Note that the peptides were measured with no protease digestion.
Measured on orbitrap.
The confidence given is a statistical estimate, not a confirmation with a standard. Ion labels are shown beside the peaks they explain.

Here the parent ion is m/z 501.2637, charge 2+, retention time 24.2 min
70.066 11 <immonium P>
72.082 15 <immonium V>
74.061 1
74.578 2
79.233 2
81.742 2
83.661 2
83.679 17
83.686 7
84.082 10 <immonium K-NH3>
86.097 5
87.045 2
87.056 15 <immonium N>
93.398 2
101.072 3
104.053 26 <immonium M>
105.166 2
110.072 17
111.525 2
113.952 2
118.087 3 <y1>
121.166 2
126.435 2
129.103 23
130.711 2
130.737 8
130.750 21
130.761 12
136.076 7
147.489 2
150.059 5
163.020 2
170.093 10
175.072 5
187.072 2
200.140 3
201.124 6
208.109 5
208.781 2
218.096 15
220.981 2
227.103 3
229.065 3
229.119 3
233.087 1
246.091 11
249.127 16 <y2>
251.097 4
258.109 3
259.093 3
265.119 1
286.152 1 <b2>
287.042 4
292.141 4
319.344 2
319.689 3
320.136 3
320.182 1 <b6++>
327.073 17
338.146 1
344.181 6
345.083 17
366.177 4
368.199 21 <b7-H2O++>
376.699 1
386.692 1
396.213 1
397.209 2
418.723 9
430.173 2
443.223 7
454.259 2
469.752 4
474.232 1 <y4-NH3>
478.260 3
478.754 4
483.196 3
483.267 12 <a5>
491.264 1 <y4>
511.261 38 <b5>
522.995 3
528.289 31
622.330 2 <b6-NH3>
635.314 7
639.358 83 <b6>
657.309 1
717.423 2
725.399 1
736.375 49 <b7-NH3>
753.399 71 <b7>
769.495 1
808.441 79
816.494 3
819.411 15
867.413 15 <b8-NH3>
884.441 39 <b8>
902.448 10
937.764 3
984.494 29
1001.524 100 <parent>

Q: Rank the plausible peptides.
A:
1. REGPAKNMV [0.99]

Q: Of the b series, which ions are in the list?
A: b2, b5, b6, b7 and b8.

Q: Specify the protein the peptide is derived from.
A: Charged multivesicular body protein 5 (CHMP5, Q9NZZ3), residues 53 to 61.

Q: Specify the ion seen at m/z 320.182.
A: m/z 320.182 represents b6++, namely the first 6 residues (REGPAK), charge 2+.

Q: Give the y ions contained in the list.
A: y1, y2 and y4.